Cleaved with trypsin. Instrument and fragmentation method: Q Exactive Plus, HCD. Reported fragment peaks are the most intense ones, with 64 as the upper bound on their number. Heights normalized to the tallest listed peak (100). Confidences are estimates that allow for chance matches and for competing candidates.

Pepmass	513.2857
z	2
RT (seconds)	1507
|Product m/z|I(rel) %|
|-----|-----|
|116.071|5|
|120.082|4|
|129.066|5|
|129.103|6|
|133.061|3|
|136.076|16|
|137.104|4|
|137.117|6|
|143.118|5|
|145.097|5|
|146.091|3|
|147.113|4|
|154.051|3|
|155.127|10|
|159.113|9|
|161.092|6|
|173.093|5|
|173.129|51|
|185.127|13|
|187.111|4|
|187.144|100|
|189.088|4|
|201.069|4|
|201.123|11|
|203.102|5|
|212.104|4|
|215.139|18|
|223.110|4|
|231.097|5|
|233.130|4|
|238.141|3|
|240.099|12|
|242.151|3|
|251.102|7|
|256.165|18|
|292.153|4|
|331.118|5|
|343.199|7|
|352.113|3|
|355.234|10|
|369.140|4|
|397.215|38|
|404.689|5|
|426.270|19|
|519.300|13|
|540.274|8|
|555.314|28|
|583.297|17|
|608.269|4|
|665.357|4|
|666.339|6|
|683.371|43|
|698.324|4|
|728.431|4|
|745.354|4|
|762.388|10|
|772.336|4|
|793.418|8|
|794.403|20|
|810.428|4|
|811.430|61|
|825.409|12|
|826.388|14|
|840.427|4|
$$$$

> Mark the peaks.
{"y1": 185.13, "a2": 187.14, "b2": 215.14, "internal-LQ": 242.15, "y2": 256.17, "b3": 343.20, "y3": 355.23, "y7-H2O++": 397.22, "y4": 426.27, "y5": 555.31, "y6-H2O": 665.36, "y6-NH3": 666.34, "y6": 683.37, "y7-H2O": 793.42, "y7-NH3": 794.40, "y7": 811.43}

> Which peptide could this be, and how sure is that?
TLQQEAVAR[+10.0083]
Confidence: confident

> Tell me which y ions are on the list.
y1, y2, y3, y4, y5, y6 and y7.

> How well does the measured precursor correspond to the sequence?
The deviation from the calculated m/z of 513.2843 is +2.7 ppm.